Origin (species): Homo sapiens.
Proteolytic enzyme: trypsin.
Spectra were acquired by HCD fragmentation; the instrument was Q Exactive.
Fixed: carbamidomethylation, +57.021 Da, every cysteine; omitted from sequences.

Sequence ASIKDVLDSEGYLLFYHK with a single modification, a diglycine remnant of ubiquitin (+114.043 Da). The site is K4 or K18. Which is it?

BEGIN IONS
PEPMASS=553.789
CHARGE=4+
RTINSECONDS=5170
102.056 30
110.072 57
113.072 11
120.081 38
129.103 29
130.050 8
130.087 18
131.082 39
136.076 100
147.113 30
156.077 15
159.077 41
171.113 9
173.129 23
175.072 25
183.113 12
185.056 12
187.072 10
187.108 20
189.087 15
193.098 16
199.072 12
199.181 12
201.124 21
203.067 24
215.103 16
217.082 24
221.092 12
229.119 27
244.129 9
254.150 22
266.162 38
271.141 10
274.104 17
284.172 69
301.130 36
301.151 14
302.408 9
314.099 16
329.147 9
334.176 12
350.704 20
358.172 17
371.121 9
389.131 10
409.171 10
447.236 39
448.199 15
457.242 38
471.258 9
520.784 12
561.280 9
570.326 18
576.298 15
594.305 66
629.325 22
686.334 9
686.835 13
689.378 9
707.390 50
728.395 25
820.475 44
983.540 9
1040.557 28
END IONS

Modified at K4: ASIK[GG]DVLDSEGYLLFYHK. The ions y2 at 284.172, y4 at 594.305 and y5 at 707.390 fit K4 and not K18.

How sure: firm, 99%
Marked peaks: 102.056 is immonium E, 110.072 is immonium H, 120.081 is immonium F, 129.103 is y1-H2O, 130.087 is y1-NH3, 131.082 is a2, 136.076 is immonium Y, 147.113 is y1, 159.077 is b2, 173.129 is int SI-CO, 175.072 is int DS-CO, 183.113 is int SI-H2O, 185.056 is int DS-H2O, 187.072 is int EG, 187.108 is int DV-CO, 189.087 is int SE-CO, 193.098 is int GY-CO, 199.072 is int SE-H2O, 201.124 is int SI, 203.067 is int DS, 215.103 is int DV, 217.082 is int SE, 221.092 is int GY, 229.119 is int LD, 254.150 is b3-H2O, 266.162 is y2-H2O, 274.104 is int SEG, 284.172 is y2, 301.130 is int YH, 334.176 is int GYL, 358.172 is int K[GG]D, 389.131 is int DSEG, 447.236 is y3, 448.199 is int FYH, 457.242 is int K[GG]DV, 471.258 is int IK[GG]D, 520.784 is y8²⁺, 561.280 is int LFYH, 570.326 is int IK[GG]DV, 576.298 is y9-H2O²⁺, 594.305 is y4, 629.325 is b5, 686.334 is y11²⁺, 686.835 is y11²⁺ M+1, 707.390 is y5, 728.395 is b6, 820.475 is y6, 983.540 is y7, 1040.557 is y8